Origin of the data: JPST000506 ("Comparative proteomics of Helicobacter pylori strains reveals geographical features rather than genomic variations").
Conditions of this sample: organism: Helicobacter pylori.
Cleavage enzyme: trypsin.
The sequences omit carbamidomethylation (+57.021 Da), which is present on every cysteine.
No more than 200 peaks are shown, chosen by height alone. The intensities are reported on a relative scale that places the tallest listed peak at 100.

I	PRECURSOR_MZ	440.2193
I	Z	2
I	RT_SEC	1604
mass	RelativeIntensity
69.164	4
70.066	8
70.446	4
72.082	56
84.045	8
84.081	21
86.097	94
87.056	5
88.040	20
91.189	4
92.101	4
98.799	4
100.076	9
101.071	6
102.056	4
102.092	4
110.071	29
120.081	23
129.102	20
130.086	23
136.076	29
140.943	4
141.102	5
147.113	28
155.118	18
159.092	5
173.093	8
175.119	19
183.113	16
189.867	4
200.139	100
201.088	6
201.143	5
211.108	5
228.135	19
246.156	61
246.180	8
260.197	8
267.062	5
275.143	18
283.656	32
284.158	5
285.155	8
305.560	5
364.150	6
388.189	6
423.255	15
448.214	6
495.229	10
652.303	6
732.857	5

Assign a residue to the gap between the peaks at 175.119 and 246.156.
Peak-to-peak difference 71.037; matches alanine (A), residue mass 71.037.

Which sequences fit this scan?
NLGFSDAR
Confidence in the match: 98%
Next best: none in contention

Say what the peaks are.
imm L/I (86.10); a1 (87.06); imm D (88.04); imm F (120.08); y1 (175.12); a2 (200.14); a2 iso1 (201.14); b2-17 (211.11); b2 (228.14); y2 (246.16); b3 (285.16); y4 (448.21); y6 (652.30)